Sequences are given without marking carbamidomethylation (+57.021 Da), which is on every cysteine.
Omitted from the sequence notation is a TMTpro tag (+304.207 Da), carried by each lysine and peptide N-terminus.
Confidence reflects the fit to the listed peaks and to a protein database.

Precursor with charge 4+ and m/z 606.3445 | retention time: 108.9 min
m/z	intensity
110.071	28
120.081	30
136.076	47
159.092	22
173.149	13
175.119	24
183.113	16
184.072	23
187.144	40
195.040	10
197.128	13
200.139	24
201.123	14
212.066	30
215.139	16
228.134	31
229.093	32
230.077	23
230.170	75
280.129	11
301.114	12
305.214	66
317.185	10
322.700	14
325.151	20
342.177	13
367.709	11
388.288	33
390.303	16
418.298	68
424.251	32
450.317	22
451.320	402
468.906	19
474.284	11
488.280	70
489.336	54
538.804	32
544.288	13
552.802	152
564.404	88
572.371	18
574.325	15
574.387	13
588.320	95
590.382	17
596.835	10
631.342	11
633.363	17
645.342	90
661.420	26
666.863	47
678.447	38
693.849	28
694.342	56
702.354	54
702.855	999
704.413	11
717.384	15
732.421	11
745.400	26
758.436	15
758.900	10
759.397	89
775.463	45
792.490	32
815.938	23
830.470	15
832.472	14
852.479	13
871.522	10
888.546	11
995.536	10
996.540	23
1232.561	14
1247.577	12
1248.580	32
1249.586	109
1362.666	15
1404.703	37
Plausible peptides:
* GRDTLQEANDILNNLK (confidence 0.99)
PTMs: only the fixed ones
Formula: C91[13C]14H178N26[15N]4O34
Monoisotopic mass: 2421.3473 Da
Error: +0.7 ppm
Share of listed intensity explained: 70%
Bond coverage: 13 of 15
Order not fixed by the main ion series: G1-D3
Fragment annotation:
* 451.320 = y1
* 564.404 = y2
* 678.447 = y3
* 792.490 = y4
* 633.363 = b3
* 317.185 = b3²⁺
* 367.709 = b4²⁺
* 424.251 = b5²⁺
* 488.280 = b6²⁺
* 552.802 = b7²⁺
* 588.320 = b8²⁺
* 645.342 = b9²⁺
* 1404.703 = b10
* 702.855 = b10²⁺
* 759.397 = b11²⁺
* 815.938 = b12²⁺
* 661.420 = y3-NH3
* 775.463 = y4-NH3
* 888.546 = y5-NH3
* 717.384 = b4-NH3
* 830.470 = b5-NH3
* 544.288 = b7-NH3²⁺
* 693.849 = b10-H2O²⁺
* 694.342 = b10-NH3²⁺
* 187.144 = internal-TL-CO
* 197.128 = internal-TL-H2O
* 200.139 = internal-LN-CO
* 215.139 = internal-TL
* 228.134 = internal-LN
* 229.093 = internal-NN
* 230.077 = internal-ND
* 301.114 = internal-AND
* 342.177 = internal-LNN
* 305.214 = cleaved tag

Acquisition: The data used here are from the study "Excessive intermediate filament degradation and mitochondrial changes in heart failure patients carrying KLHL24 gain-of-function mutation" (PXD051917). The sample was sourced from Homo sapiens. Peptides were generated by digestion with trypsin. How were the spectra acquired? On Orbitrap Exploris 480, using HCD.